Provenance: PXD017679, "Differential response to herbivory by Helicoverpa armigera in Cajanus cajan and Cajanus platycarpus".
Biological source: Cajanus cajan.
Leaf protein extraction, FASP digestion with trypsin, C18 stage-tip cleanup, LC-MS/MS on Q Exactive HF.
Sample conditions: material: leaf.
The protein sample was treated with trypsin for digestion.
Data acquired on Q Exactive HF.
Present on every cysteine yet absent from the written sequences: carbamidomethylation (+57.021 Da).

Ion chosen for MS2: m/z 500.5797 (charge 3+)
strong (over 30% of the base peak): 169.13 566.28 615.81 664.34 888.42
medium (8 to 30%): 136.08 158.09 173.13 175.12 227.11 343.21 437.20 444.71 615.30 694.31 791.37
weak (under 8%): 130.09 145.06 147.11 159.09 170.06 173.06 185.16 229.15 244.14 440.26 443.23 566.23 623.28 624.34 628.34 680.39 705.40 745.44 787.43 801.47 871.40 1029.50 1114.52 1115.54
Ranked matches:
1. GDPVSRPPAWMMR (0.99)
Mods: none
Error: -0.0 ppm
Backbone bonds with an ion: 9 of 12
Source protein: Uroporphyrinogen decarboxylase (KK1_026788, A0A151S9C0)
Species: Cajanus cajan
Stretches of unproven order: G1-D2, S5-R6
Fragment ions:
m/z 145.06: a2
m/z 158.09: y1-NH3
m/z 159.09: immonium W
m/z 173.06: b2
m/z 175.12: y1
m/z 244.14: internal-SR
m/z 343.21: internal-VSR
m/z 437.20: y3
m/z 440.26: internal-PVSR
m/z 443.23: y11³⁺
m/z 444.71: y7²⁺
m/z 566.28: y9²⁺
m/z 615.81: y10²⁺
m/z 623.28: y4
m/z 664.34: y11²⁺
m/z 694.31: y5
m/z 791.37: y6
m/z 871.40: y7-NH3
m/z 888.42: y7
m/z 1114.52: y9-NH3